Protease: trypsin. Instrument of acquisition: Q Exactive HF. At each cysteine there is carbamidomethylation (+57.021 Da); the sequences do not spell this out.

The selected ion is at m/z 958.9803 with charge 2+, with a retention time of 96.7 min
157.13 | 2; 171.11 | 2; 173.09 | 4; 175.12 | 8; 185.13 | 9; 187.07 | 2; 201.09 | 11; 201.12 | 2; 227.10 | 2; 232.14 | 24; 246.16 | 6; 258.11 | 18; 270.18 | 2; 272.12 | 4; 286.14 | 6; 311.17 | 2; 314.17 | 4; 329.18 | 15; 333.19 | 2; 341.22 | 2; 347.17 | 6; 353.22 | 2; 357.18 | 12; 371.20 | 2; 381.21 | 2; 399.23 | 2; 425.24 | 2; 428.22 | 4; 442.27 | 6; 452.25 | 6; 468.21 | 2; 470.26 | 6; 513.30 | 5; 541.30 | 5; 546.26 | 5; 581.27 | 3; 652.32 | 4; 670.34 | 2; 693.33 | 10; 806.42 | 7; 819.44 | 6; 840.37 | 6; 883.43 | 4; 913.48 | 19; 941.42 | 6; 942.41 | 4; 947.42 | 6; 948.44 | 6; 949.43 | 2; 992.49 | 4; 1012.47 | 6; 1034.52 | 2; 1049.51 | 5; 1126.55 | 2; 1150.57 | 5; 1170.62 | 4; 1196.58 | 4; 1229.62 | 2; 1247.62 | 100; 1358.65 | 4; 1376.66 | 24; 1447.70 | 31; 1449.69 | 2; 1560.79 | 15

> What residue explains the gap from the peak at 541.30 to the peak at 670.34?
Delta = 129.04; match: glutamate (E) (residue mass 129.04).

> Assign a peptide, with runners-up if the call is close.
AEGVLAEPTGWLFGNEAR 0.99

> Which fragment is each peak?
157.13 = internal-LA-CO | 173.09 = a2 | 175.12 = y1 | 185.13 = internal-LA | 187.07 = internal-EG | 201.09 = b2 | 227.10 = internal-EP | 246.16 = y2 | 258.11 = b3 | 270.18 = internal-GVL | 286.14 = internal-EGV | 314.17 = internal-LAE | 329.18 = a4 | 341.22 = internal-GVLA | 357.18 = b4 | 399.23 = internal-EGVL | 452.25 = b5-H2O | 470.26 = b5 | 513.30 = a6 | 541.30 = b6 | 546.26 = y5 | 670.34 = b7 | 693.33 = y6 | 806.42 = y7 | 992.49 = y8 | 1049.51 = y9 | 1150.57 = y10 | 1229.62 = y11-H2O | 1247.62 = y11 | 1358.65 = y12-H2O | 1376.66 = y12 | 1447.70 = y13 | 1560.79 = y14

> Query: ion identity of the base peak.
m/z 1247.62 is labelled y11, which refers to the last 11 residues (PTGWLFGNEAR), charge 1+.

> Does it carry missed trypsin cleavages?
Missed sites: 0.